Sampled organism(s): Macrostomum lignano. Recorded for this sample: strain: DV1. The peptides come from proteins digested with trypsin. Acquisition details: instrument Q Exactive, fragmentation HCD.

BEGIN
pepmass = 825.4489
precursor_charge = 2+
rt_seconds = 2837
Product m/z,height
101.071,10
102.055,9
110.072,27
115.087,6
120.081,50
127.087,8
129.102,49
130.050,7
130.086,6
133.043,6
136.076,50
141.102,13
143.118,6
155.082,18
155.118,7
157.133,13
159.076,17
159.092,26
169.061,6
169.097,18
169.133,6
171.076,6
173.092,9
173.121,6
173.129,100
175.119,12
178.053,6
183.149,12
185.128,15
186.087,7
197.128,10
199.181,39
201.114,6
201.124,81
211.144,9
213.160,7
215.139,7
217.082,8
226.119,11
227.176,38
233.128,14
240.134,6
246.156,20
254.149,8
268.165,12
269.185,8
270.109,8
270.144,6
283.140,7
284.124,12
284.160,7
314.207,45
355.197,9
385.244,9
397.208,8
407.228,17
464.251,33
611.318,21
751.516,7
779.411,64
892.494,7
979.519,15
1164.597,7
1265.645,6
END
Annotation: 407.23 is y3+ +PYK, 464.25 is y4+ +G, 611.32 is y5+ +F, 779.41 is y7+ +PA, 892.49 is y8+ +L, 979.52 is y9+ +S, 1164.60 is y11+ +GQ, 1265.65 is y12+ +T, 201.12 is b2+ +SL, 314.21 is b3+ +L, 385.24 is b4+ +A, 129.10 is y1-H2O+, 130.09 is y1-NH3+, 173.13 is a2+, 127.09 is internal GP-CO, 141.10 is internal PA-CO, 155.08 is internal GP, 157.13 is internal LA-CO, 159.08 is internal TG, 169.10 is internal PA, 173.09 is internal AT, 183.15 is internal LP-CO, 185.13 is internal LA, 186.09 is internal GQ, 199.18 is internal LL-CO, 211.14 is internal LP, 227.18 is internal LL, 101.07 is imm. Q, 120.08 is imm. F, 136.08 is imm. Y
Possible sequences:
1) SLLATGQSLPAFGPYK | almost certain, 99%
Molecular formula: C77H120N18O22
Calculated monoisotopic mass: 1648.8825 Da
Error: +0.5 ppm
Intensity explained: 71%
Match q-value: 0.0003
Precursor neutral mass: 1648.883 Da
Order taken from the database: S1-L2, G6-Q7, P10-A11, P14-K16